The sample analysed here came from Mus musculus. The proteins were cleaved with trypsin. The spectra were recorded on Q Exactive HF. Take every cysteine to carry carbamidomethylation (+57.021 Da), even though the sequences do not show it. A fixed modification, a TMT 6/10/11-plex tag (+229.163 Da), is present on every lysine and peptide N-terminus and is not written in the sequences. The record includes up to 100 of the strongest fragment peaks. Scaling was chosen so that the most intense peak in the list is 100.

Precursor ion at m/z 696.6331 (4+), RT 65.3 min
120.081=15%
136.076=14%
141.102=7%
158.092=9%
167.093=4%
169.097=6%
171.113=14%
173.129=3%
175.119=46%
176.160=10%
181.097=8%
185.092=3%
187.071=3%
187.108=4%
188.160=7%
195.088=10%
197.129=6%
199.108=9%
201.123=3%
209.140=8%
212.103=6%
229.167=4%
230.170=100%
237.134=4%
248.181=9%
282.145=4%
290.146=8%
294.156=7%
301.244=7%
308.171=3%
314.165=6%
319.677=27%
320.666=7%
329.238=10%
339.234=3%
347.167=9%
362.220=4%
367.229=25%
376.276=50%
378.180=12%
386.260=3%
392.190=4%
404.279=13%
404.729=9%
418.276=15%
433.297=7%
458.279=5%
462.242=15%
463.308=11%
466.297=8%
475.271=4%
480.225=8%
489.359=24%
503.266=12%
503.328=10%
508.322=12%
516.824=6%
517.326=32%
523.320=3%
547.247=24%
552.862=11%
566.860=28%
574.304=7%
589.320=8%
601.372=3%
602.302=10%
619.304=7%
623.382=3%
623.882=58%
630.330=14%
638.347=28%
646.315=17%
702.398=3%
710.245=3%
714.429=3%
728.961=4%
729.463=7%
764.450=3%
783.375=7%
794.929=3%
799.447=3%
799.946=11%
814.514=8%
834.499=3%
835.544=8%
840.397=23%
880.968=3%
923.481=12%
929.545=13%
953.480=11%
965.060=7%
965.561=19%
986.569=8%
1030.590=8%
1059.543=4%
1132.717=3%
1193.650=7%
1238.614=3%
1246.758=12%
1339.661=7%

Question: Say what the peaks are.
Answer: 120.08 = Imm-F, 158.09 = y1-NH3, 175.12 = y1, 230.17 = cleaved tag, 290.15 = y2, 294.16 = internal-GHV, 308.17 = internal-IGH, 347.17 = y3, 392.19 = y7^2, 418.28 = b3^2, 508.32 = b5-H2O^2, 517.33 = b5^2, 547.25 = y5, 566.86 = b6^2, 623.88 = b7^2, 646.32 = y6, 764.45 = b10-H2O^2, 783.38 = y7, 835.54 = b3, 840.40 = y8, 953.48 = y9, 1132.72 = b6, 1238.61 = y12, 1246.76 = b7, 1339.66 = y13

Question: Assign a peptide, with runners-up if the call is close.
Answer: KTFPTVNPTTGEVIGHVAEGDR
Confidence: 99%

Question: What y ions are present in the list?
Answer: y1, y2, y3, y5, y6, y7, y8, y9, y12 and y13.

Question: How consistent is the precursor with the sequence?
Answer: That is an error of +0.5 ppm, since the calculated m/z is 696.6328.

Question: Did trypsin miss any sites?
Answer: 1, located after K1.